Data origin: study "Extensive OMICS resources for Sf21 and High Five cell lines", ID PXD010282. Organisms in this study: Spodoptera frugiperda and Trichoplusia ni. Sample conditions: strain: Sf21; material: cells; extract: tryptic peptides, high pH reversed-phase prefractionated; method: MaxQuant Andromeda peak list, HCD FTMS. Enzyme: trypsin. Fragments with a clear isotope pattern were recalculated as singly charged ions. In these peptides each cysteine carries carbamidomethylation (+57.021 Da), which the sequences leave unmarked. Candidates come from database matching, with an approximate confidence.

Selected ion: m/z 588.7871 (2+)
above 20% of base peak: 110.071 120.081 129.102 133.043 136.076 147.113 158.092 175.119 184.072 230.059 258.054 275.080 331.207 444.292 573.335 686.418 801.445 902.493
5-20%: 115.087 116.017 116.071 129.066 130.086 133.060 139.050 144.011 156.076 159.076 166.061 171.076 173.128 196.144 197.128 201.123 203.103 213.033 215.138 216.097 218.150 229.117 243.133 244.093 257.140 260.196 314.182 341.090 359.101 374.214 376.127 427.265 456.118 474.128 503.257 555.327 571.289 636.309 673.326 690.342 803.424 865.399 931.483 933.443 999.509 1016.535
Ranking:
#1 CNTDIELGVR [high]
Modified residues: only the fixed ones
Molecular formula: C47H81N15O18S
Calculated monoisotopic mass: 1175.5605 Da
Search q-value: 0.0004
Neutral mass: 1175.560 Da
Residues the ladder does not order: G8-V9
Annotation:
mz,ion
175.119,y1 +R
331.207,y3 +GV
444.292,y4 +L
573.335,y5 +E
686.418,y6 +I
801.445,y7 +D
902.493,y8 +T
1016.535,y9 +N
275.080,b2 +CN
376.127,b3 +T
158.092,y1-NH3
314.182,y3-NH3
427.265,y4-NH3
555.327,y5-H2O
999.509,y9-NH3
258.054,b2-NH3
359.101,b3-NH3
474.128,b4-NH3
133.043,a1
201.123,int. DI-CO
215.138,int. IE-CO
216.097,int. NT
229.117,int. DI
243.133,int. IE